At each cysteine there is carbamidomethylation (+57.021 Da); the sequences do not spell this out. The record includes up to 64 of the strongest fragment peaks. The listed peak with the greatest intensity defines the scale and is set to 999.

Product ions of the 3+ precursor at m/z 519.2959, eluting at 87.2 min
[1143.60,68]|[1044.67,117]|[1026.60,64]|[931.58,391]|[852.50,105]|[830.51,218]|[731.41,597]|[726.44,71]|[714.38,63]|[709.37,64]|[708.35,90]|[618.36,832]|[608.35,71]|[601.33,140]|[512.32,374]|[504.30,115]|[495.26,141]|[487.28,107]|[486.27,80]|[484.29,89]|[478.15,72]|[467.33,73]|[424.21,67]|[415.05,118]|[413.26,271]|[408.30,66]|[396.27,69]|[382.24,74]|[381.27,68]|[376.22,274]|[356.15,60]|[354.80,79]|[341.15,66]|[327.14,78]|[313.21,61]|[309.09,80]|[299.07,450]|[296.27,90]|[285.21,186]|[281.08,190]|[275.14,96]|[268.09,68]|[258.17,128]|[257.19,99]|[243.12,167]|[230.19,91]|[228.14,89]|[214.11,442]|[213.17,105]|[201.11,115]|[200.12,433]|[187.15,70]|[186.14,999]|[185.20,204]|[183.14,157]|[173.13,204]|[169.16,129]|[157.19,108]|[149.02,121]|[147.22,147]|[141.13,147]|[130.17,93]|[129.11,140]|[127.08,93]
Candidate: NVAQVLTVINQTQK
Confidence: confident
Next best: none
Monoisotopic mass: 1554.8730 Da; Explained intensity: 61%; Cleavages seen: 12 of 13; Source protein: 60S ribosomal protein L35 (AB1Y20_022697, A0AB34JJK4); Position in protein: 52-65; Measured neutral mass: 1554.866 Da; Residues whose order the peaks leave open: N1-V2
Fragment matches: 147.22 = y1, 275.14 = y2, 376.22 = y3, 504.30 = y4, 618.36 = y5, 731.41 = y6, 830.51 = y7, 931.58 = y8, 1044.67 = y9, 1143.60 = y10, 214.11 = b2, 285.21 = b3, 413.26 = b4, 512.32 = b5, 313.21 = b6²⁺, 726.44 = b7, 129.11 = y1-H2O, 258.17 = y2-NH3, 486.27 = y4-H2O, 487.28 = y4-NH3, 601.33 = y5-NH3, 714.38 = y6-NH3, 1026.60 = y9-H2O, 268.09 = b3-NH3, 396.27 = b4-NH3, 495.26 = b5-NH3, 608.35 = b6-NH3, 354.80 = b7-H2O²⁺, 186.14 = a2, 484.29 = a5, 257.19 = a3 or y2-H2O

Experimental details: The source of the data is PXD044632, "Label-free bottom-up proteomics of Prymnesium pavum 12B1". Taxon: Prymnesium parvum. Experimental condition: strain: 12B1; material: lyophilized cell pellet; extract: tryptic peptides (urea/SDS lysate). The proteins underwent trypsin digestion. Instrument: Orbitrap Fusion; fragmentation: HCD. Low-resolution MS/MS; allow 0.5 m/z on fragment masses.